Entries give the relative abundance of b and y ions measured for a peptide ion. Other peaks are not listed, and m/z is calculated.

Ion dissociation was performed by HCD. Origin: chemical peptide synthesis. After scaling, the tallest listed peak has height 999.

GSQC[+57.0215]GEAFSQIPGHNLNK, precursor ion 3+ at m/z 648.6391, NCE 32
145.061 : 40 = b2,
147.113 : 30 = y1,
261.156 : 50 = y2,
273.119 : 40 = b3,
313.174 : 10 = y5++,
374.240 : 10 = y3,
390.212 : 200 = y7++,
433.150 : 40 = b4,
446.754 : 20 = y8++,
488.283 : 60 = y4,
554.299 : 30 = y10++,
619.214 : 10 = b6,
625.342 : 60 = y5,
627.833 : 30 = y11++,
663.352 : 30 = y12++,
682.363 : 50 = y6,
690.251 : 30 = b7,
756.384 : 60 = y14++,
779.416 : 999 = y7,
836.399 : 50 = y15++,
837.320 : 10 = b8,
892.500 : 100 = y8,
1020.559 : 10 = y9,
1052.410 : 10 = b10,
1107.591 : 90 = y10,
1254.659 : 40 = y11,
1325.696 : 20 = y12

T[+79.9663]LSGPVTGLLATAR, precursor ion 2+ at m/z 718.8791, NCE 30
175.119 : 100 = y1,
246.156 : 60 = y2,
295.105 : 230 = b2,
347.204 : 80 = y3,
382.137 : 60 = b3,
418.241 : 220 = y4,
499.803 : 240 = y10++,
528.314 : 120 = y11++,
531.325 : 220 = y5,
644.409 : 110 = y6,
701.430 : 629 = y7,
802.478 : 899 = y8,
901.547 : 130 = y9,
998.599 : 679 = y10,
1055.621 : 999 = y11,
1142.653 : 420 = y12,
1255.737 : 40 = y13

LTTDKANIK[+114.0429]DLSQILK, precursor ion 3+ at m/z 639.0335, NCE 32
147.113 : 370 = y1,
187.144 : 629 = y3++,
215.139 : 400 = b2,
260.197 : 320 = y2,
373.281 : 120 = y3,
501.340 : 50 = y4,
529.814 : 120 = y8++,
586.356 : 80 = y9++,
588.372 : 320 = y5,
630.346 : 70 = b6,
701.456 : 330 = y6,
742.943 : 250 = y12++,
744.389 : 310 = b7,
800.457 : 280 = y13++,
816.483 : 919 = y7,
828.452 : 60 = b14++,
850.981 : 969 = y14++,
857.473 : 200 = b8,
901.505 : 999 = y15++,
1058.620 : 480 = y8,
1171.704 : 110 = y9,
1285.747 : 190 = y10,
1356.785 : 140 = y11

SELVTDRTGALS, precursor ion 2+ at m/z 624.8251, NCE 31
106.050 : 40 = y1,
217.082 : 899 = b2,
219.134 : 110 = y2,
330.166 : 569 = b3,
429.234 : 60 = b4,
480.243 : 20 = b9++,
515.762 : 20 = b10++,
530.282 : 10 = b5,
604.341 : 80 = y6,
719.368 : 160 = y7,
801.410 : 30 = b7,
820.416 : 999 = y8,
902.458 : 30 = b8,
919.484 : 549 = y9,
959.479 : 40 = b9,
1030.516 : 380 = b10,
1032.568 : 300 = y10,
1143.600 : 30 = b11

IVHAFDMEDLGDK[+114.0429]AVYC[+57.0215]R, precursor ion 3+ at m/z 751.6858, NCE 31
175.119 : 270 = y1,
213.160 : 110 = b2,
335.150 : 260 = y2,
350.219 : 500 = b3,
421.256 : 270 = b4,
455.732 : 310 = y6++,
498.213 : 899 = y3,
513.245 : 110 = y7++,
529.734 : 90 = b9++,
541.756 : 190 = y8++,
568.324 : 90 = b5,
597.281 : 639 = y4,
598.298 : 410 = y9++,
668.318 : 999 = y5,
683.351 : 230 = b6,
814.392 : 230 = b7,
843.367 : 80 = y13++,
910.456 : 350 = y6,
943.434 : 110 = b8,
952.419 : 70 = y15++,
1020.949 : 230 = y16++,
1025.483 : 260 = y7,
1058.461 : 569 = b9,
1082.505 : 619 = y8,
1171.545 : 140 = b10,
1195.589 : 110 = y9,
1228.567 : 110 = b11,
1343.594 : 110 = b12

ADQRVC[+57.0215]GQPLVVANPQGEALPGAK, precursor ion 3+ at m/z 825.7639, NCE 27
147.113 : 40 = y1,
218.150 : 20 = y2,
275.171 : 50 = y3,
372.224 : 779 = y4,
458.209 : 150 = b8++,
484.264 : 629 = y10++,
485.308 : 70 = y5,
506.735 : 310 = b9++,
541.285 : 70 = y11++,
556.345 : 60 = y6,
563.277 : 709 = b10++,
570.299 : 30 = b5,
612.811 : 739 = b11++,
626.338 : 20 = y13++,
662.346 : 240 = b12++,
685.388 : 20 = y7,
697.864 : 90 = b13++,
730.330 : 80 = b6,
742.409 : 240 = y8,
754.886 : 30 = b14++,
780.941 : 30 = y16++,
787.352 : 30 = b7,
803.412 : 30 = b15++,
870.468 : 110 = y9,
915.410 : 619 = b8,
960.473 : 20 = b18++,
967.521 : 999 = y10,
995.992 : 30 = b19++,
1052.534 : 20 = b20++,
1081.564 : 390 = y11,
1125.547 : 200 = b10,
1152.601 : 280 = y12,
1224.615 : 270 = b11,
1251.669 : 230 = y13,
1323.684 : 110 = b12,
1350.738 : 60 = y14,
1394.721 : 100 = b13,
1508.764 : 190 = b14

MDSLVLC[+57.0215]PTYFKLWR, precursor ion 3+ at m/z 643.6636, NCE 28
175.119 : 80 = y1,
247.075 : 410 = b2,
334.107 : 300 = b3,
361.198 : 30 = y2,
447.191 : 110 = b4,
474.282 : 50 = y3,
507.282 : 20 = y7++,
546.259 : 80 = b5,
555.808 : 589 = y8++,
602.377 : 40 = y4,
635.824 : 719 = y9++,
659.343 : 20 = b6,
692.366 : 849 = y10++,
741.900 : 999 = y11++,
749.446 : 60 = y5,
798.442 : 230 = y12++,
841.958 : 579 = y13++,
899.471 : 400 = y14++,
912.509 : 50 = y6,
1013.557 : 40 = y7,
1110.609 : 719 = y8,
1270.640 : 190 = y9,
1383.724 : 80 = y10,
1482.793 : 20 = y11

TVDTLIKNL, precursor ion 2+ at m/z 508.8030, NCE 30
132.102 : 70 = y1,
201.123 : 849 = b2,
246.145 : 150 = y2,
316.150 : 250 = b3,
374.240 : 669 = y3,
417.198 : 110 = b4,
443.256 : 360 = b8++,
487.324 : 340 = y4,
530.282 : 80 = b5,
600.408 : 150 = y5,
643.366 : 40 = b6,
701.456 : 180 = y6,
771.461 : 50 = b7,
816.483 : 999 = y7,
885.504 : 80 = b8,
915.551 : 30 = y8